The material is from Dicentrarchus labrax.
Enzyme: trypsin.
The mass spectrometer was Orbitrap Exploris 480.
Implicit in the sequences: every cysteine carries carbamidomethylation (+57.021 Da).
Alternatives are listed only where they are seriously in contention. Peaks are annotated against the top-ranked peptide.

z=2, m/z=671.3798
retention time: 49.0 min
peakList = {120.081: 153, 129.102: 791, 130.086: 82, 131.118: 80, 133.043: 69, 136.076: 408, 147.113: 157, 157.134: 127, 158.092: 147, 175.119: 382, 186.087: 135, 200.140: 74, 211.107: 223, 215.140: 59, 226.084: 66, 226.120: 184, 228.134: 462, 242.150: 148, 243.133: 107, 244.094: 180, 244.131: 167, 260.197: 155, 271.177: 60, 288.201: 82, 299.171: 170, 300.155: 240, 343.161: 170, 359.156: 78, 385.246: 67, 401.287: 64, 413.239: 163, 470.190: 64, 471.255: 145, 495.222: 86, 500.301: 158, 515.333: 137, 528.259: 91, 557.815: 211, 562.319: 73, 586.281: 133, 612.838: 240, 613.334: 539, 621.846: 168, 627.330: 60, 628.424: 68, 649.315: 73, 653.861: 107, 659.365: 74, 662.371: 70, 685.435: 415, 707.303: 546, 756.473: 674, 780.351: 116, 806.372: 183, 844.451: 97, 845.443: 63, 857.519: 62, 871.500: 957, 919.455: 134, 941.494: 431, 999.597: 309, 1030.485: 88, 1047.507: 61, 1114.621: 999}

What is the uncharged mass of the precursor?
Applying (m/z − 1.00728) × 2 yields 1340.745 Da.

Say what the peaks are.
175.119	y1
288.201	y2
401.287	y3
515.333	y4
685.435	y6
756.473	y7
871.500	y8
999.597	y9
500.301	y9++
1114.621	y10
557.815	y10++
621.846	y11++
228.134	b2
343.161	b3
471.255	b4
586.281	b5
158.092	y1-NH3
271.177	y2-NH3
612.838	y11-H2O++
613.334	y11-NH3++
211.107	b2-NH3
200.140	a2
662.371	p-H2O++
242.150	internal AGL
244.094	internal QD
244.131	internal DK
359.156	internal DKD

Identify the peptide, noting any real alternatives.
VQDKDAGLNLLR
Probability correct: 99%
Close rivals: none

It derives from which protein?
Vitellogenin domain-containing protein (apobb.1, A0A8C4GX89), residues 304 to 315; the same sequence is also encoded elsewhere (other genes: 1).

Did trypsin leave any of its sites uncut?
Missed sites: 1, after K4.

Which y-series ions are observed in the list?
y1, y2, y3, y4, y6, y7, y8, y9, y10 and y11.